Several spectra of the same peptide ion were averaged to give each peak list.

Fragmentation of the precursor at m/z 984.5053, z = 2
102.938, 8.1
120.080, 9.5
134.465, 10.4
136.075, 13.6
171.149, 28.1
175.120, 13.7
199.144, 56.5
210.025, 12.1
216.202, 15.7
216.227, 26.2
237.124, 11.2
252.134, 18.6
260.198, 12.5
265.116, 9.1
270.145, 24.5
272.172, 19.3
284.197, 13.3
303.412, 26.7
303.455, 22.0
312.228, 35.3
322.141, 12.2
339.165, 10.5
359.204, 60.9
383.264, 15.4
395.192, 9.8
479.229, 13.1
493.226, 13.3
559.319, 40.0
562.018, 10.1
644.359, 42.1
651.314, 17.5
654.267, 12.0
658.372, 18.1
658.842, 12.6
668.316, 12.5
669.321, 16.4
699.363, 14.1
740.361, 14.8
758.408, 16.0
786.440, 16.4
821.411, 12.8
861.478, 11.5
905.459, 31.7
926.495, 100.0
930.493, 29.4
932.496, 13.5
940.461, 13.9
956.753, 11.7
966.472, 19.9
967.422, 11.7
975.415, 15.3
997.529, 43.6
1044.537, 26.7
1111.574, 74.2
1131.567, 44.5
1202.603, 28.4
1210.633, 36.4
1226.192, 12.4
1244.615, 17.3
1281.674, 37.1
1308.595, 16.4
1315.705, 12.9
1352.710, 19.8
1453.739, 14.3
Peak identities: 260.198 y2; 644.359 y6; 758.408 y7; 926.495 y9; 997.529 y10; 1111.574 y11; 1281.674 y13; 1352.710 y14; 1453.739 y15; 821.411 y17 2+; 905.459 y19 2+; 1210.633 b14; 932.496 y20-NH3 2+; 669.321 b8-H2O; 740.361 b9-H2O; 252.134 internal PAT-H2O; 270.145 internal PAT
Proposed peptides:
1) SAPATSTAAVNAPANPSAELK: 0.99
Formula: C83H138N24O31 | Monoisotopic mass: 1966.9960 Da | Explained intensity: 37% | Cleavages seen: 11 of 20

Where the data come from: Organism: Escherichia coli. The spectra were recorded with HCD fragmentation.